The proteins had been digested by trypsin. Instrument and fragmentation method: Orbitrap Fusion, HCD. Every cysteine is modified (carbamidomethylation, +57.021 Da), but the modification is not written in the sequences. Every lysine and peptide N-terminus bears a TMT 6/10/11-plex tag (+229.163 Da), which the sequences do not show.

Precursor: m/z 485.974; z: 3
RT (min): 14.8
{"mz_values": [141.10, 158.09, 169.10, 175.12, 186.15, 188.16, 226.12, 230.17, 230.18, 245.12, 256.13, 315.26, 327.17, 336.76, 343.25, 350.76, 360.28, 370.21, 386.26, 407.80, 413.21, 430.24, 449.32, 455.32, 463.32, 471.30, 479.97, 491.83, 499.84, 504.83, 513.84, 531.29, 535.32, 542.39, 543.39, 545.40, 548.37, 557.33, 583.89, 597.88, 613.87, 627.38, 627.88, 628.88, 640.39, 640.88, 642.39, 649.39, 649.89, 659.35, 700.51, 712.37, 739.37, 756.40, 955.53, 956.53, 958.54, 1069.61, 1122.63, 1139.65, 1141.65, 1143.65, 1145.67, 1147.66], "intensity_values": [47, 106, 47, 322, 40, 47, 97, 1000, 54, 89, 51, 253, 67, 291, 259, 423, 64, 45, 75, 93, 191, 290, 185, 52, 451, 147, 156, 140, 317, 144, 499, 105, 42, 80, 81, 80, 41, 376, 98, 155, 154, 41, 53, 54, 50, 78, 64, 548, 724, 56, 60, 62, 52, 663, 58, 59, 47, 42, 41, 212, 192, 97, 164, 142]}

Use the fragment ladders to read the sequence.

Precursor m/z 485.974 at 3+ works out to 1454.900 Da neutral mass.

y series (read from the C-terminus; start 19.018, water plus a proton):
y1 175.12: +156.10 = R
y(n) 430.24: +255.12 = residues left unassigned
y(n) 531.29: +101.05 = T
y(n) 659.35: +128.06 = Q
y(n) 756.40: +97.05 = P
From the final y ion to the whole peptide (MH+): 699.51 = a gap, perhaps K(+229.16) + L/I, after taking off the terminal +229.16

In the b series, reading runs from the N-terminus and begins at a proton (1.007):
b1 343.25: +342.24 = L/I with the terminal +229.16
b2 700.51: +357.26 = K(+229.16)

That gives LKPQT[255.12]R; these steps do not settle the rest. L stands for leucine or isoleucine, which have the same mass.

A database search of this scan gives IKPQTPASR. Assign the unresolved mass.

Gap 255.12 -> PAS (255.122)
Total: 1454.897 Da calculated, 1454.900 Da from the precursor.

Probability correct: 0.99
Peak annotations:
  230.17 whole tag
  756.40 y7
  513.84 b5²⁺
  463.32 b4²⁺
  350.76 b2²⁺
  557.33 y8²⁺
  175.12 y1
  430.24 y4
  343.25 b1
  315.26 a1
  413.21 y4-NH3
  479.97 precursor-H2O³⁺
  597.88 b7²⁺
  504.83 b5-H2O²⁺
  158.09 y1-NH3
  531.29 y5
  226.12 internal PQ
  245.12 y2-NH3
  327.17 internal PQT
  700.51 b2
  659.35 y6
  455.32 internal KP
  739.37 y7-NH3
  256.13 internal PAS
  141.10 internal PA-CO
  169.10 internal PA